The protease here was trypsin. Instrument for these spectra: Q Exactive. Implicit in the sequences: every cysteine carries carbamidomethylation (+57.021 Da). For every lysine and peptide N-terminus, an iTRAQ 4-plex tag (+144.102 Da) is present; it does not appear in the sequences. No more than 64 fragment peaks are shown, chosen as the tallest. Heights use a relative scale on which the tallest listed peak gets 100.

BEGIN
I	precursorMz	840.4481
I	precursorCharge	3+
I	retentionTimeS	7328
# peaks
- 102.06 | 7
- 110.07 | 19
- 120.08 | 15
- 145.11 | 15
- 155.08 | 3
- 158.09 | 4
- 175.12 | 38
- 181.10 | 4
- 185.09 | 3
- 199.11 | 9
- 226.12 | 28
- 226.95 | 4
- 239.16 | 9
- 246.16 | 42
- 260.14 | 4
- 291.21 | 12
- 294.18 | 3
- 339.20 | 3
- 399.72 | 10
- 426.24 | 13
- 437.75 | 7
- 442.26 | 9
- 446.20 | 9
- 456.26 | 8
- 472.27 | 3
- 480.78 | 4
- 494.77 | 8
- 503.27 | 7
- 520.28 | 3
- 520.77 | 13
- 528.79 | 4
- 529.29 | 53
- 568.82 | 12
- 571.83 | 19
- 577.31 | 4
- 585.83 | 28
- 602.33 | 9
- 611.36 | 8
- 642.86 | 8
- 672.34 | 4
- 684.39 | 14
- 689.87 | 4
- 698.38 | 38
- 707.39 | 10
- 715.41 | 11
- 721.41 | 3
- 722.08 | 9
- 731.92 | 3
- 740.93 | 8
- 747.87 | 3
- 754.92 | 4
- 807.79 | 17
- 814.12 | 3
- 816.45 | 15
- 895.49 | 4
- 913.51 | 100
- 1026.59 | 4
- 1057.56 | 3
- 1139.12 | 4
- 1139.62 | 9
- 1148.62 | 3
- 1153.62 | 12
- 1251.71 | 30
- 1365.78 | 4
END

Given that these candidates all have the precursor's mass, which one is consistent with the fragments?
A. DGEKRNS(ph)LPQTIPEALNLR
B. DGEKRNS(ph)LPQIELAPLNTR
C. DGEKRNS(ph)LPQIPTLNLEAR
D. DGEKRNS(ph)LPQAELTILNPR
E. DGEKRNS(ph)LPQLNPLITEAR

Answer: C
b and y ions matched: 8 for A, 8 for B, 12 for C, 7 for D and 9 for E.

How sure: 0.99
Fragment ions: y8 (913.51), b7-H3PO4²⁺ (529.29), y2 (246.16), y6-NH3 (698.38), y1 (175.12), y11 (1251.71), int(PQ) (226.12), b8-H3PO4²⁺ (585.83), precursor-H3PO4³⁺ (807.79), y7 (816.45), tag ion (145.11), int(PTLN) (426.24), y6 (715.41), y5 (602.33), int(TLNL) (442.26), int(PT) (199.11), b3 (446.20), b6²⁺ (494.77), E immonium (102.06), b5²⁺ (437.75), b1 (260.14), y8-H2O (895.49), b11-H3PO4²⁺ (754.92), y1-NH3 (158.09), y9 (1026.59), int(PT-H2O) (181.10), int(LPQ) (339.20), b7-H3PO4 (1057.56)